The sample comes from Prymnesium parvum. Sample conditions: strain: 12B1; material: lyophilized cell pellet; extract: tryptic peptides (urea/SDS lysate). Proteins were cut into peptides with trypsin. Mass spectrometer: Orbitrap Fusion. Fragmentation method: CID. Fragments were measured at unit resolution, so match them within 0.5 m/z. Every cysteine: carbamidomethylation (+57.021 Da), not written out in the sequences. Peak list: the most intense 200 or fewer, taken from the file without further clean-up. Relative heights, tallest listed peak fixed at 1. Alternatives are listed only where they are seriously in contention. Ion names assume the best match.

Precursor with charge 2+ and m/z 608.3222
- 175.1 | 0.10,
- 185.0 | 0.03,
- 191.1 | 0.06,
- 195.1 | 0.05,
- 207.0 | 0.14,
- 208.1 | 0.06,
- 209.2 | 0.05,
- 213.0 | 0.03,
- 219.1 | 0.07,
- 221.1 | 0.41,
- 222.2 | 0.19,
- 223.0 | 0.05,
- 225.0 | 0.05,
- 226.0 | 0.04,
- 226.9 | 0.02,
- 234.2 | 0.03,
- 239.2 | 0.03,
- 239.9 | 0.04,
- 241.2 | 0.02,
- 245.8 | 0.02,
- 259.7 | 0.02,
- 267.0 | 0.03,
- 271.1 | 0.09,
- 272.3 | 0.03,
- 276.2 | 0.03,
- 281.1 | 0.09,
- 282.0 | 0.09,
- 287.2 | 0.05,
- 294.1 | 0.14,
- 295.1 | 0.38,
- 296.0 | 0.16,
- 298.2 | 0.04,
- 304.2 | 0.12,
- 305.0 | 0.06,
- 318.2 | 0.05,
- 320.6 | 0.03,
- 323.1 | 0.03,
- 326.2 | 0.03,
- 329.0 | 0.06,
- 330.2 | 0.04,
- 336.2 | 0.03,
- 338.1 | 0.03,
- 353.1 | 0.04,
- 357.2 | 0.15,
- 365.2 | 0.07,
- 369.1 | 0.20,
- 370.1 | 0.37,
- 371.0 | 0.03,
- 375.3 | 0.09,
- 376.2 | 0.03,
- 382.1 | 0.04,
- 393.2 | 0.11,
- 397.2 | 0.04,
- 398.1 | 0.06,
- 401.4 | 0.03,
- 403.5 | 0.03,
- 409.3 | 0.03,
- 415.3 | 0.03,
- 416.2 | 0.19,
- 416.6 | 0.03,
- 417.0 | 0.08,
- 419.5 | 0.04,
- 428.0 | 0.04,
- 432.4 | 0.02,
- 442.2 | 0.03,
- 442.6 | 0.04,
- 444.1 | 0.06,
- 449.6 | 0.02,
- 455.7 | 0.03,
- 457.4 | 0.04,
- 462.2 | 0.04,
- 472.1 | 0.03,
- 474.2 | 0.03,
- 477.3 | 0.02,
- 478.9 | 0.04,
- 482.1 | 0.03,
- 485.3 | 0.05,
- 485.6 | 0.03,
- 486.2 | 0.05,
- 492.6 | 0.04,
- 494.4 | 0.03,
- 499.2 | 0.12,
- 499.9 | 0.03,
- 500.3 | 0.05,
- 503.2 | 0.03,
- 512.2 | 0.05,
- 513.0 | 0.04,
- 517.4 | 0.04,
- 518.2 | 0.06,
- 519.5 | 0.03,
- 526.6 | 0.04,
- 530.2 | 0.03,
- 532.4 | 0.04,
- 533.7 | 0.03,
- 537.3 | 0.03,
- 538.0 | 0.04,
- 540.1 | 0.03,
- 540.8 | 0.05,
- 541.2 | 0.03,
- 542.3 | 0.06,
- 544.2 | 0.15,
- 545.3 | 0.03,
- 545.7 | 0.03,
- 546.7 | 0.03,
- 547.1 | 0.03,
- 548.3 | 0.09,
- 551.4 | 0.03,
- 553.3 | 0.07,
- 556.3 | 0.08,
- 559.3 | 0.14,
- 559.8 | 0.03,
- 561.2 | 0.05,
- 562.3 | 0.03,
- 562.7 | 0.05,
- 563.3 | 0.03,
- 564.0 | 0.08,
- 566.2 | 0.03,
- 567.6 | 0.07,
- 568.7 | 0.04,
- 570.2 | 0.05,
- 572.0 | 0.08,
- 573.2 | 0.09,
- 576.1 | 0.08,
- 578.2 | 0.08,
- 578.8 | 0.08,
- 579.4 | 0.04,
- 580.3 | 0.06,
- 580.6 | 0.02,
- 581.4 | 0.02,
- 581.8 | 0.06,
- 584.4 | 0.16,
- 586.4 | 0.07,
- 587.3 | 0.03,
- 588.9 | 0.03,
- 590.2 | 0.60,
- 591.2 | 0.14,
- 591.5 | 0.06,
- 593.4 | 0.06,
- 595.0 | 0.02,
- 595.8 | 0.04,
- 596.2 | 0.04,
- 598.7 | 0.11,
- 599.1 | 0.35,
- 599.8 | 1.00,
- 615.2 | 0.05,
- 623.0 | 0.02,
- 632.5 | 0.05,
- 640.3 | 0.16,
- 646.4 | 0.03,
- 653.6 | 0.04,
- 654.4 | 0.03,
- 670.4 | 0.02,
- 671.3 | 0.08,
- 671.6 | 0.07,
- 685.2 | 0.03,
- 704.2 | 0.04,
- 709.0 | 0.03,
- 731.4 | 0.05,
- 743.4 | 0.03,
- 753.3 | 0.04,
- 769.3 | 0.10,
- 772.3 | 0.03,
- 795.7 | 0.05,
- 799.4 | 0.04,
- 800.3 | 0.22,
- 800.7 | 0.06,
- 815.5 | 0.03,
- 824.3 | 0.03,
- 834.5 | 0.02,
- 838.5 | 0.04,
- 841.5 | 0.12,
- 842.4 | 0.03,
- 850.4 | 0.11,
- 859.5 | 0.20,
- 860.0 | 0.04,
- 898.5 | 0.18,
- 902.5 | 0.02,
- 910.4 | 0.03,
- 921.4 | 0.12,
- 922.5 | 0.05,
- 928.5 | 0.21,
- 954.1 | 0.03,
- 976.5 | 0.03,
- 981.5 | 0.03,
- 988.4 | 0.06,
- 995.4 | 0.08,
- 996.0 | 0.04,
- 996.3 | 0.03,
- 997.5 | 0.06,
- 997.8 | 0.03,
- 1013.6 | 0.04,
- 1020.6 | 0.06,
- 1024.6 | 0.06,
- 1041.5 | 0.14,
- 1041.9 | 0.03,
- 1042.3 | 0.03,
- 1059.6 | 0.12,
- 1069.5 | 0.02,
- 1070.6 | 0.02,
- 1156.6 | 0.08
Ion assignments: 175.1 is y1+, 271.1 is y2-NH3+, 357.2 is b3+, 416.2 is y3+, 485.3 is b4+, 584.4 is b5+, 599.8 is parent-H2O++, 671.3 is b6+, 731.4 is y6+, 800.3 is b7+, 841.5 is y7-H2O+, 859.5 is y7+, 910.4 is b8-H2O+, 928.5 is b8+, 1041.5 is b9+, 1059.6 is y9+
Leading candidate: RAEQVSEQLR
Chance of being right: 0.99
Chemical formula: C49H86N18O18
Matched intensity: 20%
Cleavages seen: 8 of 9
From protein: C2 NT-type domain-containing protein (AB1Y20_021523, A0AB34JMA9)
Protein positions: 691-700